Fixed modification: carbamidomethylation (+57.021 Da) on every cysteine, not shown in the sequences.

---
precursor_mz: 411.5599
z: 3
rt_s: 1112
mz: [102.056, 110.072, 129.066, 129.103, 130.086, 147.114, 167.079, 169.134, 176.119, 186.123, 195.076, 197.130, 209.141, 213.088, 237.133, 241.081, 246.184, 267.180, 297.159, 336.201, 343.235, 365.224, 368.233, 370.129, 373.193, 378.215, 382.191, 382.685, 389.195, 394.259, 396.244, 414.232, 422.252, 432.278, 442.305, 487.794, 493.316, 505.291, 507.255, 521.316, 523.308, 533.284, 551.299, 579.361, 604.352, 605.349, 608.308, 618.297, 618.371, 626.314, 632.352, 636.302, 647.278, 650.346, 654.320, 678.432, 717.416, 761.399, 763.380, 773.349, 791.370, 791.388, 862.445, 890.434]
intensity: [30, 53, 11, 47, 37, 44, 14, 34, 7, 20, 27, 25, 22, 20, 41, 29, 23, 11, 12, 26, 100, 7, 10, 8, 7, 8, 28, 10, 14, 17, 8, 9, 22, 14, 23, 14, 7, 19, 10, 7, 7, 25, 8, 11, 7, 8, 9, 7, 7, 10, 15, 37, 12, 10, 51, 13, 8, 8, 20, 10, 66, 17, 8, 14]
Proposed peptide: [Gln->pyro-Glu]-QEEGKVHVPVK - 0.99
PTMs: cyclisation to pyroglutamate on the N-terminus
Elemental formula: C55H89N15O17
Calculated mass: 1231.6561 Da
Precursor error: +1.4 ppm
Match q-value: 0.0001
Peak annotations: 102.056 [imm E], 110.072 [imm H], 129.103 [y1-18], 130.086 [y1-17], 147.114 [y1], 169.134 [internal VP-28], 186.123 [internal GK], 197.130 [internal VP], 209.141 [internal VH-28], 213.088 [a2], 237.133 [internal VH], 241.081 [b2], 246.184 [y2], 336.201 [internal VHV], 343.235 [y3], 370.129 [b3], 422.252 [internal GKVH], 432.278 [y8^2], 442.305 [y4], 487.794 [y9-18^2], 579.361 [y5], 626.314 [a6], 636.302 [b6-18], 654.320 [b6], 678.432 [y6], 763.380 [a7], 773.349 [b7-18], 791.370 [b7], 862.445 [a8], 890.434 [b8]

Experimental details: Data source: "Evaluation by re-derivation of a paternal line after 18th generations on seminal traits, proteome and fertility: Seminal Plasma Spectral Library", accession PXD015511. In terms of species, the sample is from Oryctolagus cuniculus. Recorded for this sample: strain: paternal line R; material: seminal plasma; extract: 1D SDS-PAGE gel slices, in-gel trypsin digest. The sample was digested using trypsin. These spectra were measured on TripleTOF 5600.